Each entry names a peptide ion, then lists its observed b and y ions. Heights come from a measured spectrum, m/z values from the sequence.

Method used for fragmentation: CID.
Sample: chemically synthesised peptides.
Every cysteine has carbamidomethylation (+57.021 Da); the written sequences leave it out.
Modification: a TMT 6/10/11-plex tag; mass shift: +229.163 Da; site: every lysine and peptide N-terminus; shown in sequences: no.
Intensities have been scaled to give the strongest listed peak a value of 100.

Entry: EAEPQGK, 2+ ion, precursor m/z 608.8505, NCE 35
mz 329.7079 intens 1 <y4++>
mz 359.2128 intens 21 <b1>
mz 376.2757 intens 13 <y1>
mz 394.2292 intens 2 <y5++>
mz 430.2499 intens 18 <b2>
mz 433.2972 intens 16 <y2>
mz 559.2925 intens 99 <b3>
mz 561.3558 intens 11 <y3>
mz 656.3453 intens 3 <b4>
mz 658.4086 intens 100 <y4>
mz 784.4039 intens 4 <b5>
mz 787.4511 intens 10 <y5>
mz 841.4253 intens 4 <b6>
mz 858.4882 intens 23 <y6>

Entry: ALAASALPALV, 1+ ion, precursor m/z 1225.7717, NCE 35
mz 414.2914 intens 3 <b2>
mz 485.3285 intens 5 <b3>
mz 556.3656 intens 7 <b4>
mz 643.3976 intens 13 <b5>
mz 714.4348 intens 37 <b6>
mz 827.5188 intens 100 <b7>
mz 924.5716 intens 1 <b8>
mz 995.6087 intens 10 <b9>
mz 1108.6927 intens 24 <b10>

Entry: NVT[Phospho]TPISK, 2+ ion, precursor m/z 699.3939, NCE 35
mz 344.2131 intens 13 <b1>
mz 376.2757 intens 10 <y1>
mz 443.2816 intens 17 <b2>
mz 463.3078 intens 10 <y2>
mz 576.3918 intens 2 <y3>
mz 624.2955 intens 7 <b3>
mz 673.4446 intens 74 <y4>
mz 725.3433 intens 7 <b4>
mz 774.4922 intens 100 <y5>
mz 935.4800 intens 5 <b6>
mz 955.5063 intens 4 <y6>
mz 1022.5121 intens 1 <b7>
mz 1054.5747 intens 1 <y7>

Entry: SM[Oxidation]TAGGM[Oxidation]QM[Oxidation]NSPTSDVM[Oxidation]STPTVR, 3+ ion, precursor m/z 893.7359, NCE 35
mz 274.1874 intens 1 <y2>
mz 317.2022 intens 1 <b1>
mz 375.2350 intens 2 <y3>
mz 453.7393 intens 4 <y8++>
mz 464.2376 intens 4 <b2>
mz 472.2878 intens 100 <y4>
mz 554.7688 intens 6 <y10++>
mz 565.2853 intens 7 <b3>
mz 573.3355 intens 18 <y5>
mz 636.3224 intens 27 <b4>
mz 653.8190 intens 35 <y12++>
mz 660.3675 intens 28 <y6>
mz 693.3439 intens 8 <b5>
mz 697.3350 intens 9 <y13++>
mz 750.3654 intens 7 <b6>
mz 754.3565 intens 8 <y14++>
mz 807.4029 intens 27 <y7>
mz 827.8742 intens 8 <y15++>
mz 897.4008 intens 6 <b7>
mz 906.4713 intens 8 <y8>
mz 965.4212 intens 1 <y17++>
mz 993.9319 intens 5 <y18++>
mz 1021.4983 intens 13 <y9>
mz 1022.4426 intens 11 <y19++>
mz 1025.4594 intens 10 <b8>
mz 1057.9612 intens 3 <y20++>
mz 1108.5303 intens 17 <y10>
mz 1172.4948 intens 12 <b9>
mz 1182.0027 intens 3 <y22++>
mz 1209.5780 intens 4 <y11>
mz 1286.5377 intens 14 <b10>
mz 1306.6307 intens 25 <y12>
mz 1373.5697 intens 28 <b11>
mz 1393.6627 intens 4 <y13>
mz 1507.7057 intens 2 <y14>
mz 1571.6702 intens 4 <b13>
mz 1658.7021 intens 2 <b14>
mz 1773.7291 intens 1 <b15>
mz 1872.7975 intens 2 <b16>

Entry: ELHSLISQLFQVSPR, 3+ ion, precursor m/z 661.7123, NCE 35
mz 272.1717 intens 30 <y2>
mz 293.6690 intens 2 <y5++>
mz 305.1815 intens 9 <b3++>
mz 348.6975 intens 26 <b4++>
mz 359.2037 intens 47 <y3>
mz 367.2032 intens 1 <y6++>
mz 405.2396 intens 35 <b5++>
mz 423.7452 intens 2 <y7++>
mz 458.2722 intens 23 <y4>
mz 461.7816 intens 48 <b6++>
mz 472.2969 intens 9 <b2>
mz 487.7745 intens 7 <y8++>
mz 505.2976 intens 21 <b7++>
mz 531.2905 intens 98 <y9++>
mz 569.3269 intens 69 <b8++>
mz 586.3307 intens 27 <y5>
mz 587.8326 intens 19 <y10++>
mz 609.3558 intens 15 <b3>
mz 625.8690 intens 100 <b9++>
mz 644.3746 intens 26 <y11++>
mz 687.8906 intens 1 <y12++>
mz 696.3878 intens 4 <b4>
mz 699.4031 intens 42 <b10++>
mz 733.3992 intens 72 <y6>
mz 756.4201 intens 4 <y13++>
mz 763.4324 intens 65 <b11++>
mz 809.4719 intens 7 <b5>
mz 812.9666 intens 59 <b12++>
mz 846.4832 intens 25 <y7>
mz 856.4827 intens 77 <b13++>
mz 905.0090 intens 7 <b14++>
mz 922.5559 intens 11 <b6>
mz 974.5418 intens 11 <y8>
mz 1009.5880 intens 4 <b7>
mz 1061.5739 intens 28 <y9>
mz 1137.6465 intens 1 <b8>
mz 1174.6578 intens 10 <y10>
mz 1250.7306 intens 1 <b9>

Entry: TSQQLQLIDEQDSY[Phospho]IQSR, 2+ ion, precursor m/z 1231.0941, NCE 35
mz 390.2096 intens 3 <y3>
mz 418.2499 intens 2 <b2>
mz 503.2936 intens 6 <y4>
mz 546.3085 intens 11 <b3>
mz 660.7589 intens 1 <y10++>
mz 674.3671 intens 24 <b4>
mz 746.3233 intens 6 <y5>
mz 787.4511 intens 27 <b5>
mz 833.3553 intens 91 <y6>
mz 837.8722 intens 2 <y13++>
mz 894.4142 intens 2 <y14++>
mz 915.5097 intens 55 <b6>
mz 948.3823 intens 15 <y7>
mz 958.4435 intens 5 <y15++>
mz 1022.4728 intens 2 <y16++>
mz 1028.5938 intens 50 <b7>
mz 1065.9888 intens 11 <y17++>
mz 1076.4408 intens 3 <y8>
mz 1141.6779 intens 77 <b8>
mz 1205.4834 intens 40 <y9>
mz 1256.7048 intens 100 <b9>
mz 1320.5104 intens 55 <y10>
mz 1385.7474 intens 23 <b10>
mz 1433.5945 intens 23 <y11>
mz 1513.8059 intens 14 <b11>
mz 1546.6785 intens 25 <y12>
mz 1628.8329 intens 64 <b12>
mz 1715.8649 intens 4 <b13>
mz 1787.8212 intens 8 <y14>
mz 1958.8945 intens 2 <b14>

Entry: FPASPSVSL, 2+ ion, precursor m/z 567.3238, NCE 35
mz 219.1339 intens 15 <y2>
mz 318.2024 intens 1 <y3>
mz 377.2386 intens 5 <b1>
mz 502.2871 intens 100 <y5>
mz 545.3285 intens 7 <b3>
mz 589.3192 intens 4 <y6>
mz 632.3605 intens 24 <b4>
mz 757.4091 intens 3 <y8>
mz 816.4453 intens 4 <b6>
mz 915.5137 intens 41 <b7>

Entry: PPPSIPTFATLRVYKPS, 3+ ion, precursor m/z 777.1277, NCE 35
mz 521.3285 intens 3 <b3>
mz 560.3605 intens 3 <y3>
mz 596.8662 intens 3 <y8++>
mz 608.3605 intens 8 <b4>
mz 632.3848 intens 2 <y9++>
mz 705.9189 intens 3 <y10++>
mz 721.4446 intens 25 <b5>
mz 723.4238 intens 14 <y4>
mz 754.4454 intens 14 <b12++>
mz 756.4428 intens 28 <y11++>
mz 803.9796 intens 3 <b13++>
mz 804.9692 intens 17 <y12++>
mz 822.4922 intens 6 <y5>
mz 861.5112 intens 5 <y13++>
mz 885.5112 intens 6 <b14++>
mz 905.0272 intens 3 <y14++>
mz 919.5450 intens 5 <b7>
mz 953.5536 intens 28 <y15++>
mz 978.5934 intens 3 <y6>
mz 1002.0800 intens 100 <y16++>
mz 1064.1401 intens 3 <b15++>
mz 1066.6134 intens 5 <b8>
mz 1137.6505 intens 5 <b9>
mz 1608.9312 intens 9 <y12>
mz 1906.1000 intens 2 <y15>

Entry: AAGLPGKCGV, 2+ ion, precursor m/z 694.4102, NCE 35
mz 301.2073 intens 13 <b1>
mz 372.2444 intens 11 <b2>
mz 423.7389 intens 5 <y6++>
mz 429.2659 intens 32 <b3>
mz 527.3447 intens 17 <b7++>
mz 542.3500 intens 63 <b4>
mz 544.3102 intens 3 <y9++>
mz 607.3600 intens 15 <b8++>
mz 635.8707 intens 15 <b9++>
mz 639.4027 intens 2 <b5>
mz 749.4177 intens 4 <y5>
mz 846.4705 intens 100 <y6>
mz 959.5546 intens 5 <y7>
mz 1016.5760 intens 15 <y8>
mz 1087.6132 intens 16 <y9>
mz 1213.7128 intens 2 <b8>